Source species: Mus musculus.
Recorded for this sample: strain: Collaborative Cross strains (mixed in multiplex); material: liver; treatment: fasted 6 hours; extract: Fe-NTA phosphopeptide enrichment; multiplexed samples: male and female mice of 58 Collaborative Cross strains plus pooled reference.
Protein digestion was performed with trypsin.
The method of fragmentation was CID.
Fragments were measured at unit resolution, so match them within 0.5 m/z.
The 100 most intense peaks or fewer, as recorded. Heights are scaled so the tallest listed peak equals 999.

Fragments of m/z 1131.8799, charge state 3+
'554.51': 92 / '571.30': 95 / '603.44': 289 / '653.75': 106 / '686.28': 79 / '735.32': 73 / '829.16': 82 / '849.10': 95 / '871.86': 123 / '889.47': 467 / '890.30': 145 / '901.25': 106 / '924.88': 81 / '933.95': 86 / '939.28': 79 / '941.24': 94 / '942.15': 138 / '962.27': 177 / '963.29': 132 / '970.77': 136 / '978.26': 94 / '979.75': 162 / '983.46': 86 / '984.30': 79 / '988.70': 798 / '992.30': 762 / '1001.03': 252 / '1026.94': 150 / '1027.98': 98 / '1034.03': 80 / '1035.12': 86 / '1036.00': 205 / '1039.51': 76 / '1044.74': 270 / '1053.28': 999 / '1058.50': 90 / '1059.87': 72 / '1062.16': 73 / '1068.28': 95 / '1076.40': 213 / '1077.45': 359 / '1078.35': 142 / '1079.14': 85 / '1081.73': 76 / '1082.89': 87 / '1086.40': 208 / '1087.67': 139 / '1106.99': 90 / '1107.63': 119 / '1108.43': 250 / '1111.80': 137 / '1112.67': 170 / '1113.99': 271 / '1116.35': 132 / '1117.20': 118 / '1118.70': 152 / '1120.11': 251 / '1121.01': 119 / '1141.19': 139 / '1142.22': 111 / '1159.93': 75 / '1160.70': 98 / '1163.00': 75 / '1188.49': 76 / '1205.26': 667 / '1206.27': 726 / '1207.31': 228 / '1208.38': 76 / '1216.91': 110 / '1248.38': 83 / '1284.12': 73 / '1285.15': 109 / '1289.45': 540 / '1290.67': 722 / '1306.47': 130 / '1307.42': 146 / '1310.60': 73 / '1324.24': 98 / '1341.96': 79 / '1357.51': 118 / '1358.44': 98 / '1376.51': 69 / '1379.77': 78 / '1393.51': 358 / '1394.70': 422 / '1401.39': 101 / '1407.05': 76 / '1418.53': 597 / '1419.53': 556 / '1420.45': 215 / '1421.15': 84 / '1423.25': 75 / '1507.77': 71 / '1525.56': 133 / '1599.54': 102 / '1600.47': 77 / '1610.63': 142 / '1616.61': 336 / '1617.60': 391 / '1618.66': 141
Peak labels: [(571.30, "y(5)"), (653.75, "y(12)^2"), (686.28, "y(6)"), (889.47, "y(17)^2"), (901.25, "b(16)^2"), (939.28, "y(19)-H3PO4^2"), (962.27, "b(7)"), (963.29, "b(7) isotope"), (988.70, "y(19)^2"), (1001.03, "b(18)^2"), (1053.28, "y(20)^2"), (1076.40, "b(8)"), (1108.43, "y(10)"), (1116.35, "b(9)-NH3"), (1117.20, "b(9)-NH3 isotope"), (1159.93, "y(23)^2"), (1188.49, "y(11)-NH3"), (1289.45, "b(11)"), (1306.47, "y(12)"), (1376.51, "y(13)-NH3"), (1393.51, "y(13)"), (1394.70, "y(14)-H3PO4"), (1418.53, "b(12)"), (1419.53, "b(12) isotope"), (1525.56, "y(30)^2 or b(28)^2"), (1610.63, "b(30)^2"), (1616.61, "b(14)"), (1617.60, "b(14) isotope")]
Possible peptides:
* (tmt)-DTSSNDINGGVEPTPSTVSTPS(ph)PSADLLGLR | 0.85
* (tmt)-DTSSNDINGGVEPTPSTVSTPSPS(ph)ADLLGLR | 0.15
The fragments leave the site open.
Intensity explained: 41%
Bonds covered: 12 of 30
Protein match: AP-2 complex subunit alpha-1 (Ap2a1, P17426)
Residues: 634-664
Neutral mass: 3392.618 Da
Order not shown by the fragments: D1-I7, G9-V11, P13-T14, P15-S16, T17-V18, T20-P21, S22-A25, L27-L30